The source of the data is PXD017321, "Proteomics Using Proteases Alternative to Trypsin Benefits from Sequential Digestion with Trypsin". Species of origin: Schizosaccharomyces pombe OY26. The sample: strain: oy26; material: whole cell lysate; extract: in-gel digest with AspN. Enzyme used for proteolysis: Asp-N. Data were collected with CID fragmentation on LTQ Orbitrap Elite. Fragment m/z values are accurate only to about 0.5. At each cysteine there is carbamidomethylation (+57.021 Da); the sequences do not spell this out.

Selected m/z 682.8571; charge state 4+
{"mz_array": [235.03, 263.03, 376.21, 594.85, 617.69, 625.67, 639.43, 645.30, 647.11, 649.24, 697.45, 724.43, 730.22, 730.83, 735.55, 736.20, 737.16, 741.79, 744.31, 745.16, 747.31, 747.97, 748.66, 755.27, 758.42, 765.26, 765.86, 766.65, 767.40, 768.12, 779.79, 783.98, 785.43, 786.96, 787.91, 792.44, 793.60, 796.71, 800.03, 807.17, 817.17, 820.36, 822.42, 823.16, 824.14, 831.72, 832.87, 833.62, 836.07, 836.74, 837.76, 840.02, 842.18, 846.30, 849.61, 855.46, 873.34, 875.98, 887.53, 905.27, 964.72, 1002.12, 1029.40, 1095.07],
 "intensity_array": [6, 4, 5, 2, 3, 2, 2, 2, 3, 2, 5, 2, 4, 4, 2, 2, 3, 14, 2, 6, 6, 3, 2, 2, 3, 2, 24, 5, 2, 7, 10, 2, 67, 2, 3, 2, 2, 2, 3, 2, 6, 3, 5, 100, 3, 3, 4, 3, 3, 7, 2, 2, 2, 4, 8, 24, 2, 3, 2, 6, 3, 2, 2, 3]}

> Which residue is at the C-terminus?
Phenylalanine, symbol F.

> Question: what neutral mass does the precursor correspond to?
2727.399 Da; that is (m/z − 1.00728) times 4.

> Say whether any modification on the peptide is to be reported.
No, nothing to report.

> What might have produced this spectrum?
DFIMENGIPEKGKVLTKISEFWF 0.99

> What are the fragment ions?
a2+ = 235.03; b2+ = 263.03; b3+ = 376.21; y19+++ = 741.79; b14++ = 779.79; y20+++ = 785.43; y21+++ = 823.16; b22+++ = 855.46

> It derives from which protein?
Phosphoribosylaminoimidazole-succinocarboxamide synthase (ade7, Q9UUB4), residues 45 to 67.

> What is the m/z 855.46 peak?
m/z 855.46, ion b22+++, the first 22 residues (DFIMENGIPEKGKVLTKISEFW), charge 3+.

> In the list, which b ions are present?
b2, b3, b14 and b22.